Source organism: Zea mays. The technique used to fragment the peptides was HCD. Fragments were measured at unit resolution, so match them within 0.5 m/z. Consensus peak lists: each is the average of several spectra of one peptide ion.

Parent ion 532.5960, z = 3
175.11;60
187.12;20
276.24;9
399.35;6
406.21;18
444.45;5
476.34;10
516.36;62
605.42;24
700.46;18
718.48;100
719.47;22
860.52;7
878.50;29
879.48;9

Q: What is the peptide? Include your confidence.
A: AKFEELC[Carbamidomethyl]SDLIDR
Reliability: 99%

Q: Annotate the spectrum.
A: 175.11 is y1, 476.34 is b4, 516.36 is y4, 605.42 is b5, 700.46 is b6-18 or y6-18, 718.48 is y6 or b6, 878.50 is y7 or b7

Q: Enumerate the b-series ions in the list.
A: b4 and b5.

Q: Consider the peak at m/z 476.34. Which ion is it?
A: The signal at m/z 476.34 corresponds to b4, namely the first 4 residues (AKFE), charge 1+.

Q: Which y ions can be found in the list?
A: y1 and y4.